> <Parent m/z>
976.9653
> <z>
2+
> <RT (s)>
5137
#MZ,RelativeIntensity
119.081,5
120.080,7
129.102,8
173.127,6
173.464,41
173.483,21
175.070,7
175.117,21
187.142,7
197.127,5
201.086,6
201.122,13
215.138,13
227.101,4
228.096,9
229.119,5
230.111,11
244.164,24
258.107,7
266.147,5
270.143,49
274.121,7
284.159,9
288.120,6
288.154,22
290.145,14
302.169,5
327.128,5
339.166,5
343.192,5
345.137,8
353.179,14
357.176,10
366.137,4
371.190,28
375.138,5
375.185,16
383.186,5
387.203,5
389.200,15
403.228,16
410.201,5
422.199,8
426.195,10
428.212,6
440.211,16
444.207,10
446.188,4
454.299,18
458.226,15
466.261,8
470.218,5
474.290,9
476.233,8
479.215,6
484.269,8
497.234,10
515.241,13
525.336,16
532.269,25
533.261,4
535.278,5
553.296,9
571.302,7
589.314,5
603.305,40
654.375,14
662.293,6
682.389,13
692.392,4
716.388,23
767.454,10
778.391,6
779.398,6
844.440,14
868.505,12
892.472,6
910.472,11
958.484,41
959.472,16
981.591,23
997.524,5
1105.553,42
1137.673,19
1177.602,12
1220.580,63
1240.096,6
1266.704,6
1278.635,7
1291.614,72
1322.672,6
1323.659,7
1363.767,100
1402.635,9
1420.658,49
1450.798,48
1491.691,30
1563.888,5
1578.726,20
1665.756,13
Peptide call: SSLSSAEADFNQLAELDR
Conf.: firm
Also possible: none
Modified residues: none; Elemental formula: C81H129N23O33; Calculated monoisotopic mass: 1951.9123 Da; Mass error: +1.9 ppm; Matched intensity: 45%; Backbone bonds with an ion: 16 of 17
Peak labels: y11 (1291.614) | y10 (1220.580) | y12 (1420.658) | b3-H2O (270.143) | y9 (1105.553) | y8 (958.484) | y5 (603.305) | y13 (1491.691) | y4 (532.269) | y6 (716.388) | b3 (288.154) | y1 (175.117) | y14 (1578.726) | y3 (403.228) | b4 (375.185) | y7 (844.440) | y2 (290.145) | y15 (1665.756) | internal SL (201.122) | b6-H2O (515.241) | b4-H2O (357.176) | b5-H2O (444.207) | y12-H2O (1402.635) | imm(F) (120.080) | b2 (175.070) | internal SL-CO (173.127) | internal AE (201.086) | b7 (662.293)

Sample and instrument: Taxon: Labeo rohita. The protease here was trypsin. Spectra were acquired by HCD fragmentation; the instrument was Orbitrap Fusion.